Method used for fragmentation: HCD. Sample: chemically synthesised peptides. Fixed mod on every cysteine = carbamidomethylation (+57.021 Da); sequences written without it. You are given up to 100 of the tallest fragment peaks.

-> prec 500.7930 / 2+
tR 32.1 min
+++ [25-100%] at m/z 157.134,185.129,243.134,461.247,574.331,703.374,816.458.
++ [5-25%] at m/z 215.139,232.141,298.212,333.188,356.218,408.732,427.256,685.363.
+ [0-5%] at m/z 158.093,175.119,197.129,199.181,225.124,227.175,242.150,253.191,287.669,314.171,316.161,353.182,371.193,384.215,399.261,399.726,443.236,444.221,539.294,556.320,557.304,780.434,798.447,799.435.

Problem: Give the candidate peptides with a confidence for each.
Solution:
  AIIELQTGR (near certain)

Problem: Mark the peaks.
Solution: 157.134 a2, 158.093 y1-NH3, 175.119 y1, 185.129 b2, 199.181 int II-CO, 215.139 int IE-CO, 225.124 int IE-H2O, 227.175 int II, 232.141 y2, 242.150 int LQ, 243.134 int IE, 287.669 y5²⁺, 298.212 b3, 316.161 y3-NH3, 333.188 y3, 353.182 int ELQ-H2O, 356.218 int IIE, 371.193 int ELQ, 399.261 a4, 399.726 y7-H2O²⁺, 408.732 y7²⁺, 427.256 b4, 443.236 y4-H2O, 444.221 y4-NH3, 461.247 y4, 556.320 y5-H2O, 557.304 y5-NH3, 574.331 y5, 685.363 y6-H2O, 703.374 y6, 798.447 y7-H2O, 799.435 y7-NH3, 816.458 y7

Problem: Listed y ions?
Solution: y1, y2, y3, y4, y5, y6 and y7.

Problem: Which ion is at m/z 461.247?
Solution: The ion at m/z 461.247 is y4, corresponding to the last 4 residues (QTGR), charge 1+.

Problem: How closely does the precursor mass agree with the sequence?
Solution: The expected m/z is 500.7929, making the error +0.2 ppm.

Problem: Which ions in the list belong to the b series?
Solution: b2, b3 and b4.